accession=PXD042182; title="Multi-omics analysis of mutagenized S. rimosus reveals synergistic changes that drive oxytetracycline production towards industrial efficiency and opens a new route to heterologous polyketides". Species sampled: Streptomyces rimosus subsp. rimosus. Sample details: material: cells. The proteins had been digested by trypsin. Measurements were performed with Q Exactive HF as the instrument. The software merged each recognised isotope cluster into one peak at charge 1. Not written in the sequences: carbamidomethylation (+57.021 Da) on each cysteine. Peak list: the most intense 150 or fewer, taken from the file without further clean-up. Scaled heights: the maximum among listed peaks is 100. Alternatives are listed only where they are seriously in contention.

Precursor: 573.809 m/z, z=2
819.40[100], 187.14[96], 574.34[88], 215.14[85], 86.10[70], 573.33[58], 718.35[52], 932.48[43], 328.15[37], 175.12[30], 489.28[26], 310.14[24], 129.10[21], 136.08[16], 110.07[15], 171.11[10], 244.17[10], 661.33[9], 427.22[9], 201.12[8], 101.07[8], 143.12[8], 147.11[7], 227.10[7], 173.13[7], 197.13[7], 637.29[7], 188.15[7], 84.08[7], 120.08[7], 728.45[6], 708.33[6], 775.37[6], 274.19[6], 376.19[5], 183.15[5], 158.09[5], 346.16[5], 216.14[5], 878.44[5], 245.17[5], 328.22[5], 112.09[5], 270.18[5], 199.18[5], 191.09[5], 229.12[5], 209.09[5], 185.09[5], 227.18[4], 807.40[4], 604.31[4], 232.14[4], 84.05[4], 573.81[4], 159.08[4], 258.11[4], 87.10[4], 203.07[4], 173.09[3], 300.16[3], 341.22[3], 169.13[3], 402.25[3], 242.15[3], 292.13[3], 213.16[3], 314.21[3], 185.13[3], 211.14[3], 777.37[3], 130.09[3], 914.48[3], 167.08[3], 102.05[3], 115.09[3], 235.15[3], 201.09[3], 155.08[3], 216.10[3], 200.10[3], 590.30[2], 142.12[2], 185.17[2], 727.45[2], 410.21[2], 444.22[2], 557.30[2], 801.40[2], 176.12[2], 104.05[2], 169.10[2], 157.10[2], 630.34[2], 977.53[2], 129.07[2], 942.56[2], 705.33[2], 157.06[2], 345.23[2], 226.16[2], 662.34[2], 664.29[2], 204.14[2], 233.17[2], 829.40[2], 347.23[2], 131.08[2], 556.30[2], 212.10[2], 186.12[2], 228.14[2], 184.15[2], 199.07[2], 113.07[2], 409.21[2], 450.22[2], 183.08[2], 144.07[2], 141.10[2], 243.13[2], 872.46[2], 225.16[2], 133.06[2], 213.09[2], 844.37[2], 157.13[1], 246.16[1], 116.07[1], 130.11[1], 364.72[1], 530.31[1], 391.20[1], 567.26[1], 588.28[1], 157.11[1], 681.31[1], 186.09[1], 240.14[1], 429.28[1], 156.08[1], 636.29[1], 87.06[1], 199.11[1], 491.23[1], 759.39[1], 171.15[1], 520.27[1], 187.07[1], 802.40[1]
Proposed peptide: TLITGGDSGIGR, confident, 99%
Mods: none | Calculated monoisotopic mass: 1145.6041 Da | Explained intensity: 51% | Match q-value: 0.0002 | Species: Streptomyces rimosus | Observed mass: 1145.603 Da
Labelled peaks:
86.10: L/I immonium
87.10: L/I immonium iso1
112.09: R-NH3 immonium
131.08: int. TG-CO
143.12: int. GI-CO
157.11: y1-H2O
158.09: y1-NH3
159.08: int. TG
171.11: int. GI
175.12: y1
176.12: y1 iso1
187.14: a2
188.15: a2 iso1
197.13: b2-H2O
199.18: int. LI-CO
203.07: int. DS
215.14: b2
216.10: int. TGG
216.14: b2 iso1
227.18: int. LI
228.14: int. GIG
232.14: y2
328.22: b3
345.23: y3
402.25: y4
410.21: y9++
429.28: b4
489.28: y5
573.81: prec++
604.31: y6
661.33: y7
718.35: y8
802.40: b9
819.40: y9
932.48: y10